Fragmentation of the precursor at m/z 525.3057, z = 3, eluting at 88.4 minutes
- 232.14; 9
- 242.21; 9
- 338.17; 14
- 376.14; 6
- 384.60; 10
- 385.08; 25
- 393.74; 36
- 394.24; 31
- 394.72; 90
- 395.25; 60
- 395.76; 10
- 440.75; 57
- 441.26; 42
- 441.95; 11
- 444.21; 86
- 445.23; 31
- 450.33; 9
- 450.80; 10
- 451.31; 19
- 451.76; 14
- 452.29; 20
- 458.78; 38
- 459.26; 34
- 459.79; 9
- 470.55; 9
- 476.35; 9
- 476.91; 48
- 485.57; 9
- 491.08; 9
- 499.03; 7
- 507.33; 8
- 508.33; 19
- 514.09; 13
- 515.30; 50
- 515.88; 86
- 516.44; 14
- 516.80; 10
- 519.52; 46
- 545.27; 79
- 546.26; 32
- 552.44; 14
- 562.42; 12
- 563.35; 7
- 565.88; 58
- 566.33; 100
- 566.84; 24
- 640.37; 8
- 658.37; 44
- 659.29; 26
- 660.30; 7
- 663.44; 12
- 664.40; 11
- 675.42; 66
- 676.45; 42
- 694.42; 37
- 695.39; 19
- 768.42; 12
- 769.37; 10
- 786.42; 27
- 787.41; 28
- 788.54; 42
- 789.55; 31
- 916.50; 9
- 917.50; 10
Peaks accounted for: y2 +GR = 232.14; y4 +PD = 444.21; y5 +T = 545.27; y6 +L = 658.37; y7 +Q = 786.42; y7 2+ = 393.74; y8 2+ +I = 450.33; b1 +(tmtpro)-A = 376.14; b2 +W = 562.42; b3 +L = 675.42; b4 +I = 788.54; b5 +Q = 916.50; b5 2+ = 458.78; b6 2+ +L = 515.30; b7 2+ +T = 566.33; y6-H2O = 640.37; y7-H2O = 768.42; precursor-H2O 3+ = 519.52; y4 iso1 = 445.23; y5 iso1 = 546.26
Putative IDs:
1. (tmtpro)-AWLIQLTPDGR | 0.99
PTMs: a TMTpro tag on the N-terminus; Calculated monoisotopic mass: 1572.8949 Da; Explained intensity: 42%; Cleavages seen: 8 of 10; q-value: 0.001; From protein: Transcriptional regulator, MarR family (KY5_5425, A0A291QG60); Residues: 110-120; Species: Streptomyces formicae

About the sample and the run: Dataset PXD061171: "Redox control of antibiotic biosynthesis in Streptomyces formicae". Species sampled: Streptomyces formicae. The sample: material: whole-cell biomass; medium: SFM agar; time: 5 days growth. Enzymatic digestion was performed using trypsin. Fragmentation was carried out by CID, with Orbitrap Eclipse as the instrument. The fragment scans are low resolution (about ±0.5 m/z).